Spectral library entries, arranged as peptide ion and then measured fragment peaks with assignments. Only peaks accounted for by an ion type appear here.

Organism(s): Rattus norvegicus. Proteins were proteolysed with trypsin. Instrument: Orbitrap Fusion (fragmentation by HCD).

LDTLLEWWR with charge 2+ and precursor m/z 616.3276
158.092	12	y(1)-NH3
159.093	16	W immonium
175.119	136	y(1)
187.144	202	TL-CO internal
197.129	27	TL-H2O internal
199.180	27	LL-CO internal
201.124	178	a(2)
215.139	110	TL internal
217.082	41	DT internal
227.176	30	LL internal
229.118	384	b(2)
243.135	29	LE internal
302.170	14	a(3)
310.213	12	TLL-H2O internal
312.155	241	b(3)-H2O
328.223	27	TLL internal
330.166	331	b(3)
344.173	46	y(2)-NH3
361.198	112	y(2)
395.206	12	y(5)++
415.257	34	a(4)
425.238	89	b(4)-H2O
429.210	15	LEW internal
443.250	66	b(4)
457.264	15	TLLE internal
530.251	31	y(3)-NH3
547.277	346	y(3)
550.780	34	y(8)-H2O++
658.309	50	y(4)-H2O
676.320	675	y(4)
771.395	16	y(5)-H2O
789.404	999	y(5)
902.487	352	y(6)
985.517	23	y(7)-H2O
1003.537	436	y(7)
1100.557	81	y(8)-H2O
1118.564	279	y(8)
P(correct): 99%